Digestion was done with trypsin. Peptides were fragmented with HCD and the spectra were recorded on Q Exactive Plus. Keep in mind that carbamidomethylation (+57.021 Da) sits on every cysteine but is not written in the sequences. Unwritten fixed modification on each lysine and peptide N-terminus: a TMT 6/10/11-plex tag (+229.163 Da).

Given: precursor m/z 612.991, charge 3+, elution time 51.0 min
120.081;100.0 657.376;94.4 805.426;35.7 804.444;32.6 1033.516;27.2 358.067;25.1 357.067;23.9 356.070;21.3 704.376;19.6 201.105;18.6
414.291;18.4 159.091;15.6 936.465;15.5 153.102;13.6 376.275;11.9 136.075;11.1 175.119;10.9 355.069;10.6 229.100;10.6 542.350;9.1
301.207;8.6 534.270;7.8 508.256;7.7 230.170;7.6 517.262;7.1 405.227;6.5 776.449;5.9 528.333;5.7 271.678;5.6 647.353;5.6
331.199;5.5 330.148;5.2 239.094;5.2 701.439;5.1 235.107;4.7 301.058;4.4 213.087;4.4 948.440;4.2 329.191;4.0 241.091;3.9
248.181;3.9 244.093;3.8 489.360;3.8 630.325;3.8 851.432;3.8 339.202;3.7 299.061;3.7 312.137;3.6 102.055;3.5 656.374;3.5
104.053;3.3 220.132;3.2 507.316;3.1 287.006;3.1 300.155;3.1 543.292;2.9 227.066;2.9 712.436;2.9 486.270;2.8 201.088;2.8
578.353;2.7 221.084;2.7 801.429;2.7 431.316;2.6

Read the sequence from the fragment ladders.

The precursor is at m/z 612.991, its charge is 3+, and its neutral mass is 1835.951 Da.

y ladder from the C-terminus, baseline water + proton = 19.018:
y1 175.119: +156.101 = R
y3 405.227: +230.108 = possibly E + T, or M + V
y4 534.270: +129.043 = E
y5 647.353: +113.083 = L/I
y6 704.376: +57.023 = G
y7 805.426: +101.050 = T
y8 936.465: +131.039 = M
y9 1033.516: +97.051 = P
Going from the last y ion to the whole peptide (MH+): 803.44 = a stretch of undetermined residues

b series, read from the N-terminus, beginning at a proton (1.007):
b1 301.207: +300.200 = A with the terminal +229.16
b2 414.291: +113.084 = L/I
b3 542.350: +128.059 = Q
b4 657.376: +115.026 = D
b5 804.444: +147.068 = F

Result: ALQDFPMTGLE<gap 230.108>R, incomplete where a mass is shown. L = Leu or Ile.

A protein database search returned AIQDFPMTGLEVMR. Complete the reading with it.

230.108 Da is VM, whose residues add up to 230.109.
Its calculated mass is 1835.948 Da, and the precursor gives 1835.951.

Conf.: confident
Peak assignments: immonium E = 102.055, immonium M = 104.053, immonium F = 120.081, y1 = 175.119, PM-28 internal = 201.105, PM internal = 229.100, whole tag = 230.170, QD internal = 244.093, GLE internal = 300.155, b1 = 301.207, PMT-18 internal = 312.137, PMT internal = 330.148, y3 = 405.227, b2 = 414.291, y9-18^2 = 508.256, y9^2 = 517.262, y4 = 534.270, b3 = 542.350, y5-17 = 630.325, y5 = 647.353, b4 = 657.376, y6 = 704.376, a5 = 776.449, b5 = 804.444, y7 = 805.426, y8 = 936.465, y9 = 1033.516